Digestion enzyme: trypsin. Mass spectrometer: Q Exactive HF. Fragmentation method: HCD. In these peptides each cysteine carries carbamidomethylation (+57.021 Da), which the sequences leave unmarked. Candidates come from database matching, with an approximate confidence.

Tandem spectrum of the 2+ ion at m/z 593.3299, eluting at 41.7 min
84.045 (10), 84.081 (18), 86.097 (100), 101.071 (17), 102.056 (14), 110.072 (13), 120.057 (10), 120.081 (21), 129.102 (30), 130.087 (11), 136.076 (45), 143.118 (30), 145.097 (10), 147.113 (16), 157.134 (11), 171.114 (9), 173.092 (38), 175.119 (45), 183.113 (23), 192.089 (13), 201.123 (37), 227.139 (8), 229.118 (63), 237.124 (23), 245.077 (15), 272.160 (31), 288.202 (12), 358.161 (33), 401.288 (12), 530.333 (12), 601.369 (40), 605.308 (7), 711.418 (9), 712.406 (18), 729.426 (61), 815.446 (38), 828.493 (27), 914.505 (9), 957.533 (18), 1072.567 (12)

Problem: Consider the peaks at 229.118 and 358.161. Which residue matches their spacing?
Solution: The observed gap, 129.043, agrees with the residue mass of glutamate (E), 129.043.

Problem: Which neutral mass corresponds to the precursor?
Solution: 1184.645 Da, obtained as 2 × (m/z − 1.00728).

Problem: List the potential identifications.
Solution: LDEVQAEILR - near certain

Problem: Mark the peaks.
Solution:
immonium L/I 86.097
b_2 229.118
y_6 729.426
y_1 175.119
y_5 601.369
a_2 201.123
b_3 358.161
y_7 828.493
y_8 957.533
y_6-NH3 712.406
immonium Q 101.071
internal DE 245.077
immonium E 102.056
y_3 401.288
y_4 530.333
y_2 288.202
y_9 1072.567
immonium E-H2O 84.045
y_6-H2O 711.418

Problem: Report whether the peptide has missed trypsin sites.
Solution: Missed cleavages: none.

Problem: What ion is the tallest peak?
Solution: Peak m/z 86.097 -> immonium L/I: the immonium ion of leucine or isoleucine.